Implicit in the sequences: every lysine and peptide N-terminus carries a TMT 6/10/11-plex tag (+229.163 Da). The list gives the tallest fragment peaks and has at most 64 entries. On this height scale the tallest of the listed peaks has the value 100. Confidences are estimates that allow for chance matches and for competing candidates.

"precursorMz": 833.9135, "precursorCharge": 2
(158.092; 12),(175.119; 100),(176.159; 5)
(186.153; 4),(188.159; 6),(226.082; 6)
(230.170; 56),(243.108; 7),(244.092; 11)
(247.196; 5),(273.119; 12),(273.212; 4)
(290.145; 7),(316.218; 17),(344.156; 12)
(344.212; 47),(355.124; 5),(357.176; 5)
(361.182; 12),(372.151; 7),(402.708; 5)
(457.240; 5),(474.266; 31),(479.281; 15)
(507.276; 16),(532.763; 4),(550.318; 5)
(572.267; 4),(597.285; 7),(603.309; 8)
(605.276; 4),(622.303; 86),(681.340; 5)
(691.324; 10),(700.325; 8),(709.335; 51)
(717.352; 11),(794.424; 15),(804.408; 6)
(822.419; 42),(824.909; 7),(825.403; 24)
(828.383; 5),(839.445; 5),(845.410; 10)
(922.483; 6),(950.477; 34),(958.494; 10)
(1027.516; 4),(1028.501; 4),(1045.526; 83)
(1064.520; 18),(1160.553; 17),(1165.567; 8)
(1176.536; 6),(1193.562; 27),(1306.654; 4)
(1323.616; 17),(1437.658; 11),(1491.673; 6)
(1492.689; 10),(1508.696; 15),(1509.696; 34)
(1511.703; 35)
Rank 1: NYDSLQNEIADR
Conf.: very high, 99%
Error: -2.2 ppm; Cleavages seen: 11 of 11; Protein's organism: Drosophila melanogaster; Order taken from the database: none
Fragment assignments: 158.092 y1-NH3, 175.119 y1, 226.082 int(NE-H2O), 230.170 whole tag, 243.108 int(QN), 244.092 int(NE), 273.119 y2-NH3, 290.145 y2, 316.218 a1, 344.156 y3-NH3, 344.212 b1, 357.176 int(NEI), 361.182 y3, 372.151 int(QNE), 457.240 y4-NH3, 474.266 y4, 479.281 a2, 507.276 b2, 572.267 y10-NH3++, 603.309 y5, 605.276 b3-NH3, 622.303 b3, 681.340 a4, 691.324 b4-H2O, 700.325 y6-NH3, 709.335 b4, 717.352 y6, 794.424 a5, 804.408 b5-H2O, 822.419 b5, 824.909 p-H2O++, 825.403 p-NH3++, 828.383 y7-NH3, 845.410 y7, 922.483 a6, 950.477 b6, 958.494 y8, 1027.516 y9-H2O, 1028.501 y9-NH3, 1045.526 y9, 1064.520 b7, 1160.553 y10, 1165.567 a8, 1176.536 b8-NH3, 1193.562 b8, 1306.654 b9, 1323.616 y11

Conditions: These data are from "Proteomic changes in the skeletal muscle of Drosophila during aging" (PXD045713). organism=Drosophila melanogaster. Sample details: run type: fraction series; strain: w1118; material: thorax (skeletal muscle), male; mixed conditions: age 1 week and 8 weeks; fraction: 1. Protease used: trypsin. Mass spectrometer: Orbitrap Fusion. Fragmentation method: HCD.